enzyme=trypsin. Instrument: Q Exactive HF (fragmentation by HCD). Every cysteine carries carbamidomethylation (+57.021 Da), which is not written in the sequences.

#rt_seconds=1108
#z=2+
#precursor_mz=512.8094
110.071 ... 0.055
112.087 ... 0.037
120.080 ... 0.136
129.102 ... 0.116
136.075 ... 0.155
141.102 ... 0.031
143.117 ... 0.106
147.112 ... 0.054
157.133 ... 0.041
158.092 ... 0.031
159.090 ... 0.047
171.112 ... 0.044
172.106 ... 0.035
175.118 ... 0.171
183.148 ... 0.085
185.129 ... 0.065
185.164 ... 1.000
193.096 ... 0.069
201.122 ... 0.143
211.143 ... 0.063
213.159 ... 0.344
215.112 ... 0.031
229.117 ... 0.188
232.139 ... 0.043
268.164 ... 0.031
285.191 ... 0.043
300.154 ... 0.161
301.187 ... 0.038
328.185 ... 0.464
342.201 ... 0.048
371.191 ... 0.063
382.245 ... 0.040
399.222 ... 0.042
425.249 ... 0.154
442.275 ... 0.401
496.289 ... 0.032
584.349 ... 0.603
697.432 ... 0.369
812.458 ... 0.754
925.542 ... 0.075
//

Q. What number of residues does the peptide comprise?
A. Residues: 10.

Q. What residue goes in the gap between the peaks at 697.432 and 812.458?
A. Measured gap 115.026 versus residue mass 115.027: a match to aspartate (D).

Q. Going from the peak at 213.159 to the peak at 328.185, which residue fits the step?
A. The gap amounts to 115.026; the matching residue is aspartate (D) at residue mass 115.027.

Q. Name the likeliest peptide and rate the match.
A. VLDLAAPIGR
ID confidence: 99%

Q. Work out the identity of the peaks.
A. a2 185.164; y8 812.458; y6 584.349; b3 328.185; y4 442.275; y7 697.432; b2 213.159; internal-LD 229.117; y1 175.118; internal-DLA 300.154; y4-17 425.249; internal-LD-28 201.122; internal-IG-28 143.117; internal-PI-28 183.148; y9 925.542; internal-LA 185.129; internal-DLAA 371.191; internal-PI 211.143; internal-LDL 342.201; internal-IG 171.112; y2 232.139; internal-LA-28 157.133; R-17 immonium 112.087; y5-17 496.289; y2-17 215.112; internal-PIG 268.164; y1-17 158.092

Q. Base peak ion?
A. m/z 185.164 = a2; the first 2 residues (VL), charge 1+, minus CO.

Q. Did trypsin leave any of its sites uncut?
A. None were missed.

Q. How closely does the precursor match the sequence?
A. Taking 512.8111 as the calculated m/z, the error equals -3.3 ppm.

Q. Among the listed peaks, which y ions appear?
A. y1, y2, y4, y6, y7, y8 and y9.